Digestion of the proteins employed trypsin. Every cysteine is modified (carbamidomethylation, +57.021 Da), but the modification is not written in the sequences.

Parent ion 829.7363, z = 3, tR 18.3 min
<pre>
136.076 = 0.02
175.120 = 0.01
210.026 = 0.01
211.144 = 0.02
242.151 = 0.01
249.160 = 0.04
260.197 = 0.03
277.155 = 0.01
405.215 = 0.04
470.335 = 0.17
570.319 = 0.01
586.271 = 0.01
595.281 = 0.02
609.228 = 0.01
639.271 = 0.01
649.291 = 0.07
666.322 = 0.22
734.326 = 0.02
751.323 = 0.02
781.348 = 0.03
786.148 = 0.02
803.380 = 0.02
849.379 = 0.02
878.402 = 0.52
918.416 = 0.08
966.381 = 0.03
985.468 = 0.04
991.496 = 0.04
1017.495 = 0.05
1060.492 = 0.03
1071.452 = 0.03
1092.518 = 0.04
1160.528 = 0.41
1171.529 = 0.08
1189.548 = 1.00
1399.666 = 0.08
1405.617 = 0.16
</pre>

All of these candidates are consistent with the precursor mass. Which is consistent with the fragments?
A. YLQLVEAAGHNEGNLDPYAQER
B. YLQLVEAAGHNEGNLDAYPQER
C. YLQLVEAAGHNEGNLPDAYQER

C: YLQLVEAAGHNEGNLPDAYQER. Matches (b and y ions) = 9 for A, 8 for B and 11 for C.

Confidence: near certain, 99%
Ion assignments: y1+ +R = 175.120, y4+ +YQE = 595.281, y5+ +A = 666.322, y6+ +D = 781.348, y7+ +P = 878.402, y8+ +L = 991.496, y12+ = 1405.617, y18++ = 985.468, b2+ +YL = 277.155, b3+ +Q = 405.215, b20++ = 1092.518, y5-NH3+ = 649.291, a2+ = 249.160, imm Y = 136.076